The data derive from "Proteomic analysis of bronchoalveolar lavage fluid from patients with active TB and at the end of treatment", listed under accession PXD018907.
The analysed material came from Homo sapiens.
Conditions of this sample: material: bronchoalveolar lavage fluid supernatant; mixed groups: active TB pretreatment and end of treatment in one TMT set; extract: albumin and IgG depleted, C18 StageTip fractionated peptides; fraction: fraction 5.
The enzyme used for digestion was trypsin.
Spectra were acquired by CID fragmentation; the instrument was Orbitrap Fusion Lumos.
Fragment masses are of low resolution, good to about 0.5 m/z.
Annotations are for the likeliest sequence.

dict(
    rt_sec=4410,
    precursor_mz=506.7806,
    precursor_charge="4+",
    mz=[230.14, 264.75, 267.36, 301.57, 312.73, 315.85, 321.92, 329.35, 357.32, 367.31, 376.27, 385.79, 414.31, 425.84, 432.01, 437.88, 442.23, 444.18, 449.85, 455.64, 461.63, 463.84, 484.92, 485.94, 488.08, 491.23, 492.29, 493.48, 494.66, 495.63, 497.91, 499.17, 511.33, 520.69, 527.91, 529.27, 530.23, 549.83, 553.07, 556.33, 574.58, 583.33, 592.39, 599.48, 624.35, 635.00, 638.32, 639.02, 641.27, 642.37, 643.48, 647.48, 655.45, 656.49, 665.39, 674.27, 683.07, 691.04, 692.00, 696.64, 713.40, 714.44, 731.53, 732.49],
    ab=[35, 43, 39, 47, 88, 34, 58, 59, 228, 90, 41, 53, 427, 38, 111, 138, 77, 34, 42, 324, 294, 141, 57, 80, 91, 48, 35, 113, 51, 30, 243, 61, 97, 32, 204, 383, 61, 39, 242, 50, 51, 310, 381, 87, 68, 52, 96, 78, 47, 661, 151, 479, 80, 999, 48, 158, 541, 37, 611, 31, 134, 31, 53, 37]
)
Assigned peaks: {"376.27": "y1", "463.84": "y7 2+", "527.91": "y8 2+", "592.39": "y9 2+", "692.00": "y11 2+", "442.23": "b2", "642.37": "b4", "713.40": "b5", "599.48": "b9 2+", "511.33": "b3-H2O", "624.35": "b4-H2O", "414.31": "a2", "357.32": "y4 2+ or b5 2+", "529.27": "b3 or y2", "647.48": "b11-H2O 2+ or y10-H2O 2+", "656.49": "b11 2+ or y10 2+", "643.48": "b4 iso1", "714.44": "b5 iso1"}
Putative peptide: (tmt)-VLSLAQEQVGGSPEK(tmt) with an aluminium ion in place of three protons (+23.958 Da); the site is not settled
Estimated probability: 0.90
Measured neutral mass: 2023.093 Da